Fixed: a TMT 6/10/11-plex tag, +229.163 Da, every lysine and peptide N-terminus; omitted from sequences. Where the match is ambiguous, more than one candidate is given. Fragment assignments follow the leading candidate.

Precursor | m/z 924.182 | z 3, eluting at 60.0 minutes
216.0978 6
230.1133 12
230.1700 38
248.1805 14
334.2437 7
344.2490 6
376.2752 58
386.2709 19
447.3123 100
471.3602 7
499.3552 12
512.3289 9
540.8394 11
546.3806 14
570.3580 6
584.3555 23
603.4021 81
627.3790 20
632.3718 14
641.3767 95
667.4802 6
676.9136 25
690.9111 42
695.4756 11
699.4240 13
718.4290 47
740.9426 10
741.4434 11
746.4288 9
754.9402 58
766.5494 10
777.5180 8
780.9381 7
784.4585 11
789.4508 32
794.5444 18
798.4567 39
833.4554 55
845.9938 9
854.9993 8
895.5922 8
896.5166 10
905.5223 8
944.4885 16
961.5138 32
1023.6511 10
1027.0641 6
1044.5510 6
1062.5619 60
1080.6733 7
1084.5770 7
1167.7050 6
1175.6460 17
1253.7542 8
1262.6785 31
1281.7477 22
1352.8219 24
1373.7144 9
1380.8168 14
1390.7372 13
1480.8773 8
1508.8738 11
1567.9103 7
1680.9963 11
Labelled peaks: 376.2752 is y1, 447.3123 is y2, 546.3806 is y3, 603.4021 is y4, 718.4290 is y5, 833.4554 is y6, 961.5138 is y7, 1062.5619 is y8, 1175.6460 is y9, 1262.6785 is y10, 1390.7372 is y11, 386.2709 is b1, 499.3552 is b2, 695.4756 is b4, 794.5444 is b5, 895.5922 is b6, 1023.6511 is b7, 512.3289 is b7²⁺, 1080.6733 is b8, 540.8394 is b8²⁺, 1167.7050 is b9, 584.3555 is b9²⁺, 1281.7477 is b10, 641.3767 is b10²⁺, 1380.8168 is b11, 690.9111 is b11²⁺, 1508.8738 is b12, 754.9402 is b12²⁺, 798.4567 is b13²⁺, 854.9993 is b14²⁺, 905.5223 is b15²⁺, 1027.0641 is b17²⁺, 1084.5770 is b18²⁺, 944.4885 is y7-NH3, 1044.5510 is y8-H2O, 1373.7144 is y11-NH3, 777.5180 is b5-NH3, 632.3718 is b10-H2O²⁺, 746.4288 is b12-NH3²⁺, 789.4508 is b13-H2O²⁺, 845.9938 is b14-H2O²⁺, 896.5166 is b15-H2O²⁺, 471.3602 is a2, 667.4802 is a4, 766.5494 is a5, 1253.7542 is a10, 1352.8219 is a11, 1480.8773 is a12, 216.0978 is int. QS, 230.1133 is int. TQ, 230.1700 is cleaved tag
Peptide: RIPVVTQGSNVQSLTQDDGVAK (almost certain, 99%)
Mods: only the fixed ones
Molecular formula: C113[13C]8H206N32[15N]2O39
Explained intensity: 89%
Cleavages seen: 20 of 21
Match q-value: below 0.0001
Protein: Complement C3 (C3, A0A9L0RG95)
Residues: 459-480
Protein's organism: Equus caballus
Residues whose order the peaks leave open: P3-V4

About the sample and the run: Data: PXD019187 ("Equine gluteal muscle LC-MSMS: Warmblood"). The biological material was derived from Equus caballus. Recorded for this sample: strain: Warmblood; material: gluteus medius muscle; mixed groups: myofibrillar myopathy and control horses in one TMT10 set; extract: RIPA buffer protein extract, tryptic peptides. The protein sample was treated with trypsin for digestion. MS/MS acquired on Q Exactive HF.